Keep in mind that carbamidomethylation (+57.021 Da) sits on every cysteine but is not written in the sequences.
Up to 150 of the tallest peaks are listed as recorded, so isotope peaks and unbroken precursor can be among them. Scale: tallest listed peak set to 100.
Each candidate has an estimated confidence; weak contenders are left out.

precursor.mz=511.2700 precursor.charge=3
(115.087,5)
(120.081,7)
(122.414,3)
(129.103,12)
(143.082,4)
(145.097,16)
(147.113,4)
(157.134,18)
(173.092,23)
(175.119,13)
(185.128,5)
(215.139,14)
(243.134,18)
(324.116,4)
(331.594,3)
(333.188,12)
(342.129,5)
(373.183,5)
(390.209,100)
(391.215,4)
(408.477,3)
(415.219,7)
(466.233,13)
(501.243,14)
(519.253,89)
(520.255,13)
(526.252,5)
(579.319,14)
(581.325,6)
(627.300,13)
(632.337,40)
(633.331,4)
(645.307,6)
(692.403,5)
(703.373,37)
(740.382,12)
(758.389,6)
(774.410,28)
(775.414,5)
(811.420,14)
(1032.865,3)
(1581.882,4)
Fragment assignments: 175.12 [y1]; 333.19 [y3]; 390.21 [y4]; 519.25 [y5]; 632.34 [y6]; 703.37 [y7]; 774.41 [y8]; 173.09 [b2]; 415.22 [b4]; 645.31 [b6]; 758.39 [b7]; 373.18 [y4-17]; 501.24 [y5-18]; 526.25 [b5-18]; 627.30 [b6-18]; 740.38 [b7-18]; 811.42 [b8-18]; 145.10 [a2]; 115.09 [AA-28 internal]; 143.08 [AA internal]; 157.13 [AL-28 internal]; 185.13 [AL internal]; 215.14 [TI internal]; 243.13 [LE internal]; 391.22 [y4 13C]; 520.26 [y5 13C]; 775.41 [y8 13C]
Best candidate: TALEETIAALEGGTR
Confidence: 0.99
Modified residues: none
Monoisotopic mass: 1530.7890 Da
Error: -0.5 ppm
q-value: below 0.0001
Observed mass: 1530.788 Da
Order not shown by the fragments: T1-A2, L3-E4, E5-T6, G13-T14

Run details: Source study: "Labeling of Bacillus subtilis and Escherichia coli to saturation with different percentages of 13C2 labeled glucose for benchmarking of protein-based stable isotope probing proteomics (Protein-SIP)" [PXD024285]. Organisms in this study: Escherichia coli and Bacillus subtilis subsp. subtilis 6051-HGW. Experimental condition: strain: ATCC 6051; material: cells; medium: Bacillus minimal medium with glucose; treatment: glucose-2-13C labeling; dose: 0% 13C2 glucose (natural abundance). Digestion of the proteins employed trypsin. Recorded with HCD fragmentation (instrument: Q Exactive Plus).